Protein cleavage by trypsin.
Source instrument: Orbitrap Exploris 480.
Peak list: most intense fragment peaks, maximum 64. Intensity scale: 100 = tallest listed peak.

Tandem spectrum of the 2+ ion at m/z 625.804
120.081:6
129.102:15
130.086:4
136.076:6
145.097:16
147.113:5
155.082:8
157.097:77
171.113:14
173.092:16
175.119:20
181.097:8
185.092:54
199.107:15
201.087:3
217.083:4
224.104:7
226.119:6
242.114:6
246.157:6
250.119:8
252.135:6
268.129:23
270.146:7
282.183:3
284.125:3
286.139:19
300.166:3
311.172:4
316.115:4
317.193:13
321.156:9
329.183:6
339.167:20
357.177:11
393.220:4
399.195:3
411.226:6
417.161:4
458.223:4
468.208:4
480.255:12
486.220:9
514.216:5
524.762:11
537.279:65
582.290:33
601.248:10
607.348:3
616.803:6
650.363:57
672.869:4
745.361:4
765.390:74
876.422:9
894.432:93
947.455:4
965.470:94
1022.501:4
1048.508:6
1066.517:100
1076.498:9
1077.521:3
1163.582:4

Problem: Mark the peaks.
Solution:
175.119 → y1
246.157 → y2
317.193 → y3
480.255 → y4
537.279 → y5
650.363 → y6
765.390 → y7
894.432 → y8
965.470 → y9
1066.517 → y10
582.290 → y11²⁺
185.092 → b2
286.139 → b3
357.177 → b4
486.220 → b5
601.248 → b6
1076.498 → b11
300.166 → y3-NH3
876.422 → y8-H2O
947.455 → y9-H2O
1048.508 → y10-H2O
524.762 → y10-H2O²⁺
268.129 → b3-H2O
339.167 → b4-H2O
468.208 → b5-H2O
157.097 → a2
329.183 → a4
458.223 → a5
616.803 → precursor-H2O²⁺
145.097 → internal-TA-CO
155.082 → internal-TA-H2O
171.113 → internal-LG
173.092 → internal-TA
181.097 → internal-PT-H2O
199.107 → internal-PT
201.087 → internal-AE
252.135 → internal-PTA-H2O
270.146 → internal-PTA
316.115 → internal-AED
417.161 → internal-TAED
514.216 → internal-PTAED
136.076 → imm Y

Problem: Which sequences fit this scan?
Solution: SPTAEDLGYAAR (99%)

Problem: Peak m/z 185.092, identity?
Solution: The peak at m/z 185.092 belongs to b2, i.e. the first 2 residues (SP), charge 1+.

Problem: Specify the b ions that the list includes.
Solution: b2, b3, b4, b5, b6 and b11.

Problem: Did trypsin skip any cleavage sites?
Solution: No missed cleavages.